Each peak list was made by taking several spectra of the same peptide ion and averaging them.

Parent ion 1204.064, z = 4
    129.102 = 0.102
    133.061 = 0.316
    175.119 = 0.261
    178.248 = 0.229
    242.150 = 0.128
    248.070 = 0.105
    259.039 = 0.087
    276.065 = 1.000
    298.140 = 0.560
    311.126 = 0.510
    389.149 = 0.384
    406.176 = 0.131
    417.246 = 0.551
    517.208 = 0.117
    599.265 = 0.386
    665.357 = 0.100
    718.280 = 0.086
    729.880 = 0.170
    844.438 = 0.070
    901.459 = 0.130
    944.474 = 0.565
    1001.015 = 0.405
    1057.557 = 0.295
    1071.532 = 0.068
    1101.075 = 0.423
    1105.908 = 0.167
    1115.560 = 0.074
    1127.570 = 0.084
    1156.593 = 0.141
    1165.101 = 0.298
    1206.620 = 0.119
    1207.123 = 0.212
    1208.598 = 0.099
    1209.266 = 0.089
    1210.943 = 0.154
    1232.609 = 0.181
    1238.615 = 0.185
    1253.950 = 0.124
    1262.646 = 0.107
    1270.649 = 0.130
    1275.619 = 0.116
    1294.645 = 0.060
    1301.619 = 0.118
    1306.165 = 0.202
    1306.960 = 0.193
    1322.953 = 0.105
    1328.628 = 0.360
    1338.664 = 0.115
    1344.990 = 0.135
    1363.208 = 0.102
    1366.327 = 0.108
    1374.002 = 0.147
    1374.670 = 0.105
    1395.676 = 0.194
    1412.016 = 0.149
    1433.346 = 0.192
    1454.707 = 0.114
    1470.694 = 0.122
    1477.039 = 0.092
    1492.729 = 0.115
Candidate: DC[+57.0215]LQNSLC[+57.0215]EAEDRFGTELAQM[+15.9949]QSLISNVEEQLSEIRADLER
Confidence in the match: strong
Other contenders: none close
Molecular formula: C197H322N58O76S3 | Matched intensity: 45% | Bond coverage: 14 of 40 | Order not shown by the fragments: D1-C2, N5-S6, L7-Q20, S26-E29, Q31-D38, L39-E40
Peak assignments:
mz,ion
175.119,y1
242.150,internal LQ
248.070,a2
276.065,b2
389.149,b3
417.246,y3
517.208,b4
665.357,y11++
718.280,b6
729.880,y12++
944.474,y16++
1001.015,y17++
1057.557,y18++
1101.075,y19++
1156.593,y20-NH3++
1165.101,y20++
1206.620,y21-CH4SO++
1207.123,y21-CH4SO++ isotope
1238.615,y21++

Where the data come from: Sampled organism(s): Homo sapiens. Spectra were acquired by HCD fragmentation.